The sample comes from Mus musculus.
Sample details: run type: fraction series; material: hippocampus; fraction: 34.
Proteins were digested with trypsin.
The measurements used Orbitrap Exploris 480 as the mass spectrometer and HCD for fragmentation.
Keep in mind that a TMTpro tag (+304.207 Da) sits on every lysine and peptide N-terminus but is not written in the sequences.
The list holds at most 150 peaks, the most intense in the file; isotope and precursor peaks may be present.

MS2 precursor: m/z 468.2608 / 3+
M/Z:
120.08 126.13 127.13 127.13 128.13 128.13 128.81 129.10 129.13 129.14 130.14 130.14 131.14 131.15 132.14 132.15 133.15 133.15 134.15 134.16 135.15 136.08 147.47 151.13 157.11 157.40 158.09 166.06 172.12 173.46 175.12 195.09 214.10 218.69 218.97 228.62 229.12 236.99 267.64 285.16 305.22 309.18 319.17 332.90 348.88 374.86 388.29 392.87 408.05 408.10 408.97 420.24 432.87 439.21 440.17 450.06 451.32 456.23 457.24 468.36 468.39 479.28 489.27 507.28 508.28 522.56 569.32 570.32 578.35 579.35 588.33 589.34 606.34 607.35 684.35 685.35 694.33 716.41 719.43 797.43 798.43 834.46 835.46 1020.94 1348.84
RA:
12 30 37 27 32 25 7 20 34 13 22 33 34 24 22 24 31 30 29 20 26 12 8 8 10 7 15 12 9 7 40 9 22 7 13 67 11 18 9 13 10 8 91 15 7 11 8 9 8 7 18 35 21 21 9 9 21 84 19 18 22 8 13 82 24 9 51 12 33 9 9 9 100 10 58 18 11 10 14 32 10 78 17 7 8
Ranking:
* DSVLDIHGSR [high, 99%]
Precursor mass error: +4.9 ppm; Bonds covered: 8 of 9; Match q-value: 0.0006; Protein match: 182 kDa tankyrase-1-binding protein (Tnks1bp1, P58871); Protein positions: 926-935; Protein's organism: Mus musculus; Residues the ladder does not order: G8-S9
Peak assignments: tag reporter = 126.13, tag reporter = 127.13, tag reporter = 127.13, tag reporter = 128.13, tag reporter = 128.13, tag reporter = 129.13, tag reporter = 129.14, tag reporter = 130.14, tag reporter = 130.14, tag reporter = 131.14, tag reporter = 131.15, tag reporter = 132.14, tag reporter = 132.15, tag reporter = 133.15, tag reporter = 133.15, tag reporter = 134.15, tag reporter = 134.16, tag reporter = 135.15, y1-H2O = 157.11, y1-NH3 = 158.09, y1 = 175.12, int. HG = 195.09, y4++ = 228.62, int. LD = 229.12, y5++ = 285.16, cleaved tag = 305.22, y3 = 319.17, b1 = 420.24, y4-NH3 = 439.21, y4 = 456.23, y4 13C = 457.24, a2 = 479.28, b2-H2O = 489.27, b2 = 507.28, b2 13C = 508.28, y5 = 569.32, y5 13C = 570.32, a3 = 578.35, a3 13C = 579.35, b3-H2O = 588.33, b3 = 606.34, b3 13C = 607.35, y6 = 684.35, y6 13C = 685.35, b4 = 719.43, y7 = 797.43, y7 13C = 798.43, b5 = 834.46, b5 13C = 835.46